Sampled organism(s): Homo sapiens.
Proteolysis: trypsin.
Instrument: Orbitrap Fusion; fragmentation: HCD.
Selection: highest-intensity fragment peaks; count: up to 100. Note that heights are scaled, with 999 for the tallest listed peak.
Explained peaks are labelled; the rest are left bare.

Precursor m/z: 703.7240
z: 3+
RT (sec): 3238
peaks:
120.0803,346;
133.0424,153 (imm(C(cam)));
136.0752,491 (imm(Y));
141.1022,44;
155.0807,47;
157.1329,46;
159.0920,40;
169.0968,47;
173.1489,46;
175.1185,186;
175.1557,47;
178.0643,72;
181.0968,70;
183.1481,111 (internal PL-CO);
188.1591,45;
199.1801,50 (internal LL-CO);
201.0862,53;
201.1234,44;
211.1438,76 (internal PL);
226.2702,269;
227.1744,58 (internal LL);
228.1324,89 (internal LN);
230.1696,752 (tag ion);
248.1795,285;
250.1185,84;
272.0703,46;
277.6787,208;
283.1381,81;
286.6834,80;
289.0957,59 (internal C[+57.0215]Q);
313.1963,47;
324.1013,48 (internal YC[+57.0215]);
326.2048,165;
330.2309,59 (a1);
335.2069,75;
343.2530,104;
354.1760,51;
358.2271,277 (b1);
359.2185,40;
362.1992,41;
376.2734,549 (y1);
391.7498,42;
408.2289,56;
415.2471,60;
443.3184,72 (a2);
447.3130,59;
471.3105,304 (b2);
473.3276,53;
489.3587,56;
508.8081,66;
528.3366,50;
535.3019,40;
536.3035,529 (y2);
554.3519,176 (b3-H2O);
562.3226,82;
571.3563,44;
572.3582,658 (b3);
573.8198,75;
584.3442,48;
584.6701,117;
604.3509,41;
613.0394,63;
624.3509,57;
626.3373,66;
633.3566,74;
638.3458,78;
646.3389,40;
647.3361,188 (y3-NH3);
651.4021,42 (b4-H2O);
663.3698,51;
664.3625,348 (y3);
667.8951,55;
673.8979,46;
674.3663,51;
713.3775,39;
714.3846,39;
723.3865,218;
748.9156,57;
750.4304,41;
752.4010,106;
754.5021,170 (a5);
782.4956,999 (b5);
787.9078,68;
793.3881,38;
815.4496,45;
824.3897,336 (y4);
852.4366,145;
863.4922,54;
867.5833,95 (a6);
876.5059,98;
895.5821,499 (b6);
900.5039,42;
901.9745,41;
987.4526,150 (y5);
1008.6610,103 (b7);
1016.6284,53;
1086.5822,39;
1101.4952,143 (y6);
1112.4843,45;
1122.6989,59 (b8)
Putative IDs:
* [+229.1629]-QITPLLLNYC[+57.0215]QC[+57.0215]K[+229.1629] (almost certain)
Bond coverage: 11 of 12
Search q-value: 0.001
Source protein: AH receptor-interacting protein (AIP, O00170)
Residues: 229-241
Protein's organism: Homo sapiens
Precursor neutral mass: 2108.150 Da
Peptide ends: one end was not made by the enzyme
Order not fixed by the main ion series: P4-L5